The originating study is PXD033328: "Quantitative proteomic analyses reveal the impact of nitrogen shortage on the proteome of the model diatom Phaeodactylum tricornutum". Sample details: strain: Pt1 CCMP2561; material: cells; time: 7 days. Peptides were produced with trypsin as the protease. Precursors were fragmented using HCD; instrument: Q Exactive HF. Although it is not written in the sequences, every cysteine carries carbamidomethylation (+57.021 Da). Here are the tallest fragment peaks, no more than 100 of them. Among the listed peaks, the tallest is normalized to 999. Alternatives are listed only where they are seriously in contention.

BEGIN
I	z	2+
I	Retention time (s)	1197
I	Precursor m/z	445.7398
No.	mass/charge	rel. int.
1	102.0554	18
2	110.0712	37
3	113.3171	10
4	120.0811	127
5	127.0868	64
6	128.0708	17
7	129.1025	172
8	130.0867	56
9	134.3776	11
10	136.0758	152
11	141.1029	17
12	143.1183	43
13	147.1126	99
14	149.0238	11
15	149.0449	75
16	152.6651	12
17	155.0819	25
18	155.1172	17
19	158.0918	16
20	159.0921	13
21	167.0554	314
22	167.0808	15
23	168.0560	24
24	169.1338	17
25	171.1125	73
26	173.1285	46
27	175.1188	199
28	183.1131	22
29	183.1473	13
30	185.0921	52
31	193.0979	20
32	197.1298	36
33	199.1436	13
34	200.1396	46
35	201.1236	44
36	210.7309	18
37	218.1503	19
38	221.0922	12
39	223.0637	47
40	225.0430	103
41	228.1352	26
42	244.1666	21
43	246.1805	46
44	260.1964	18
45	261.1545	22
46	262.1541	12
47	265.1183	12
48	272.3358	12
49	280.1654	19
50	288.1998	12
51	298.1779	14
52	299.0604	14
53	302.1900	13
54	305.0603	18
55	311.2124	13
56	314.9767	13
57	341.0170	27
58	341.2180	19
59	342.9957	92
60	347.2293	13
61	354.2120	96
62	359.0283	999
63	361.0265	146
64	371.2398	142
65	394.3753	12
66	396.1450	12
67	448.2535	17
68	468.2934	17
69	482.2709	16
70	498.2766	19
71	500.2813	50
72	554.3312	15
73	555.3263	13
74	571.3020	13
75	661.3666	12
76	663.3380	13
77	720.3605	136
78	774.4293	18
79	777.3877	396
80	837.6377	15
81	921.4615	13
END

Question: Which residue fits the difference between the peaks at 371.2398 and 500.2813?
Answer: Here the gap is 129.0415, a match for glutamate (E) with its residue mass of 129.0426.

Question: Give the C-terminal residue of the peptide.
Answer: Arginine, written R.

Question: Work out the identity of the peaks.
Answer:
175.1188: y1
371.2398: y3
500.2813: y4
720.3605: y6
777.3877: y7
171.1125: b2
228.1352: b3
158.0918: y1-NH3
354.2120: y3-NH3
482.2709: y4-H2O
143.1183: a2
200.1396: a3
102.0554: imm E
136.0758: imm Y

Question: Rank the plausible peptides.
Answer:
1. IGGYEPVR | confident, 99%